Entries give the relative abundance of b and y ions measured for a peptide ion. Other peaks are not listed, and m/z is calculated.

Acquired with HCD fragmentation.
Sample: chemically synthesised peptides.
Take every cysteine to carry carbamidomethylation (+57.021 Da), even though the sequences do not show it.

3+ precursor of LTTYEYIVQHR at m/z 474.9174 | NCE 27
175.119;11% "y1",
215.139;32% "b2",
270.156;8% "y4++",
312.178;23% "y2",
326.698;4% "y5++",
408.230;17% "y6++",
440.236;53% "y3",
472.751;25% "y7++",
539.305;87% "y4",
554.283;57% "y8++",
604.807;100% "y9++",
608.293;3% "b5",
624.817;3% "b10++",
652.389;47% "y5",
655.330;70% "y10++",
771.356;4% "b6",
815.452;54% "y6",
944.495;44% "y7",
1107.558;12% "y8"

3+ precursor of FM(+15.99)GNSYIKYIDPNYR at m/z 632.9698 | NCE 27
175.119;3% "y1",
275.143;5% "y4++",
295.111;21% "b2",
332.656;2% "y5++",
352.133;3% "b3",
452.225;1% "y3",
466.175;3% "b4",
470.730;2% "y7++",
534.777;14% "y8++",
549.278;100% "y4",
553.208;2% "b5",
560.760;7% "b9++",
591.319;3% "y9++",
664.305;33% "y5",
672.851;3% "y10++",
674.816;7% "b11++",
716.271;4% "b6",
716.367;6% "y11++",
773.388;5% "y12++",
777.389;22% "y6",
801.899;94% "y13++",
829.355;6% "b7",
875.417;22% "y14++",
940.452;31% "y7",
957.450;3% "b8",
1068.547;10% "y8",
1120.513;3% "b9",
1181.631;2% "y9"

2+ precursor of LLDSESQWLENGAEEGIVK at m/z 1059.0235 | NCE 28
147.113;10% "y1",
227.175;3% "b2",
246.181;23% "y2",
342.202;23% "b3",
416.287;23% "y4",
429.234;6% "b4",
545.329;19% "y5",
558.277;16% "b5",
674.372;16% "y6",
745.409;6% "y7",
773.368;23% "b7",
802.430;35% "y8",
916.473;55% "y9",
959.447;29% "b8",
1045.516;94% "y10",
1072.531;16% "b9",
1158.600;100% "y11",
1344.679;90% "y12",
1472.738;26% "y13",
1559.770;32% "y14",
1688.813;6% "y15",
1775.845;6% "y16",
1890.872;6% "y17"

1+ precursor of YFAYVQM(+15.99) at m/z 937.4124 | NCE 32
166.053;15% "y1",
294.112;44% "y2",
311.139;55% "b2",
382.176;100% "b3",
393.180;17% "y3",
545.239;12% "b4",
556.244;5% "y4",
644.308;5% "b5"

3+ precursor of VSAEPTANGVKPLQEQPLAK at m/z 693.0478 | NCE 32
147.113;5% "y1",
187.108;19% "b2",
218.150;9% "y2",
258.145;9% "b3",
387.187;10% "b4",
428.287;26% "y4",
512.295;6% "y9++",
556.345;3% "y5",
576.343;3% "y10++",
632.848;3% "b13++",
654.388;3% "y12++",
685.388;4% "y6",
711.409;10% "y13++",
746.928;11% "y14++",
797.452;10% "y15++",
813.446;4% "y7",
827.389;1% "b9",
845.978;100% "y16++",
910.499;7% "y17++",
946.018;18% "y18++",
989.534;21% "y19++",
1023.583;28% "y9",
1151.678;8% "y10",
1250.747;2% "y11",
1264.690;4% "b13",
1307.768;3% "y12",
1421.811;2% "y13"

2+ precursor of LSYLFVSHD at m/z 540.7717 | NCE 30
201.123;35% "b2",
271.104;42% "y2",
302.640;1% "y5++",
358.136;60% "y3",
359.182;1% "y6++",
364.187;27% "b3",
440.714;4% "y7++",
457.204;35% "y4",
477.271;3% "b4",
604.273;100% "y5",
717.357;51% "y6",
880.420;46% "y7",
967.452;40% "y8"